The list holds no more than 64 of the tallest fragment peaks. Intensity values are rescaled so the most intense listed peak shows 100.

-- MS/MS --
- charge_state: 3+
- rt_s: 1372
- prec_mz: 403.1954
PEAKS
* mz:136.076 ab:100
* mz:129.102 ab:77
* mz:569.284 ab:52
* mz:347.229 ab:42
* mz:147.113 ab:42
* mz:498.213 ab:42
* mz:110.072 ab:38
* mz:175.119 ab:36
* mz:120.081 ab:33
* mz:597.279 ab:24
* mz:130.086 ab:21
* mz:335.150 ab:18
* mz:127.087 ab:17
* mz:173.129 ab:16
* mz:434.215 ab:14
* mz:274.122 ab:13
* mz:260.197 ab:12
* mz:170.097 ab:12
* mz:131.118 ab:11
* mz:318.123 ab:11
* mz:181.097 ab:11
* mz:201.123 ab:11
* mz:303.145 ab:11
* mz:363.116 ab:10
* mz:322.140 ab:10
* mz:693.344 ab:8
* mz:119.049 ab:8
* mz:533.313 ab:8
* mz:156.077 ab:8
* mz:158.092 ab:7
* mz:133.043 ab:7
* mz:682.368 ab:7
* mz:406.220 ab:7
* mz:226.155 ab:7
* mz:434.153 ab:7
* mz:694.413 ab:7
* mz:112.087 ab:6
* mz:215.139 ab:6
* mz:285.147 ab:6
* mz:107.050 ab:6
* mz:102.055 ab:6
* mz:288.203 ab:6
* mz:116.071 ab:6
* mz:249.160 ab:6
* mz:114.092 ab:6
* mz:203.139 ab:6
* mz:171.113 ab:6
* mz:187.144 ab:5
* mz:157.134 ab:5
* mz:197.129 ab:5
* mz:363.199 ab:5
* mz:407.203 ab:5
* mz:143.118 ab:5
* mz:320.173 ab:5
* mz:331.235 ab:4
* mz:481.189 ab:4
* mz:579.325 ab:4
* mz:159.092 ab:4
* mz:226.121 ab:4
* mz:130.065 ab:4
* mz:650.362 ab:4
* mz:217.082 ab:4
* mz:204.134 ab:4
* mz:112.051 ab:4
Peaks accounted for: 175.119: y1 +R, 335.150: y2 +C[+57.0215], 498.213: y3 +Y, 320.173: b2 +YR, 434.215: b4 +GG, 597.279: b5 +Y, 158.092: y1-NH3, 318.123: y2-NH3, 481.189: y3-NH3, 303.145: b2-NH3, 406.220: a4, 569.284: a5, 112.087: imm(R-NH3), 133.043: imm(C(cam)), 136.076: imm(Y)
Match: YRGGYIYC[+57.0215]R
Probability correct: 99%
PTMs: carbamidomethylation on C8
Molecular formula: C54H78N16O14S
Share of listed intensity explained: 38%
Cleavages seen: 6 of 8
Protein's organism: Equus caballus
Precursor neutral mass: 1206.564 Da
Residues the ladder does not order: Y1-R2

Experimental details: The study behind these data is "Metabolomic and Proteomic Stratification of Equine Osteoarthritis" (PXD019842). This sample is of Equus caballus origin. Sample details: material: synovial fluid; extract: ProteoMiner depleted. Protease for the digest: trypsin. Analysis was carried out on Q Exactive.